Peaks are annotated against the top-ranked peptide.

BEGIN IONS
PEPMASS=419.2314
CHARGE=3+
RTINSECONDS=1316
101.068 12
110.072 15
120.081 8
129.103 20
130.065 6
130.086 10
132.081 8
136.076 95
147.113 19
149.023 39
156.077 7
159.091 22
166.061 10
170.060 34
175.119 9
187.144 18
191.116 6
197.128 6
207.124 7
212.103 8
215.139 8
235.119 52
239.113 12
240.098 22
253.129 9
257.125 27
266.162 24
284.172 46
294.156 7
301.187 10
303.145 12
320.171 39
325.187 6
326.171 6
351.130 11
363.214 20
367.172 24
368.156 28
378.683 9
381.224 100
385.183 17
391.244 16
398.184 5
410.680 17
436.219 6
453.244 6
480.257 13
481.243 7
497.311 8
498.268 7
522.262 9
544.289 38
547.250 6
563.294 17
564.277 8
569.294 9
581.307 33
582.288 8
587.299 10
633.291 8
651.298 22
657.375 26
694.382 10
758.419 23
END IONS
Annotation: 110.072 -> H immonium | 129.103 -> y1-18 | 130.086 -> y1-17 | 136.076 -> Y immonium | 147.113 -> y1 | 187.144 -> int. IT-28 | 191.116 -> y3^2 | 197.128 -> int. IT-18 | 207.124 -> int. PH-28 | 215.139 -> int. IT | 235.119 -> int. PH | 239.113 -> b2-18 | 240.098 -> b2-17 | 257.125 -> b2 | 266.162 -> y2-18 | 284.172 -> y2 | 363.214 -> y3-18 | 367.172 -> b3-18 | 368.156 -> b3-17 | 381.224 -> y3 | 385.183 -> b3 | 398.184 -> int. YPH | 480.257 -> b4-18 | 481.243 -> b4-17 | 498.268 -> b4 | 544.289 -> y4 | 581.307 -> b5-18 | 582.288 -> b5-17 | 657.375 -> y5 | 694.382 -> b6-18 | 758.419 -> y6
Match: QQQITLYPHK
Confidence: confident
Formula: C57H90N16O16
Calculated mass: 1254.6721 Da
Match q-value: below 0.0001
Source protein: dolichyl-phosphate-mannose--protein mannosyltransferase (SMACR_06805, A0A8S8ZM15)
Taxon: Sordaria macrospora

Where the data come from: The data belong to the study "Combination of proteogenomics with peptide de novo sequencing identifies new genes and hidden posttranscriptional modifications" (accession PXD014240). In terms of species, the sample is from Sordaria macrospora. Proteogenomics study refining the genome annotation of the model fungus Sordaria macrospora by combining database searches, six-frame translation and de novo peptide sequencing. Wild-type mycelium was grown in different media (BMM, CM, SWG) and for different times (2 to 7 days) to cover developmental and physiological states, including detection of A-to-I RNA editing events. Experimental condition: strain: R19027 (wild type); genotype: wild type; genome: PRJNA391581; material: mycelium; time: 7 days; medium: BMM liquid medium; method: trypsin digestion, pH 8. Enzyme: trypsin.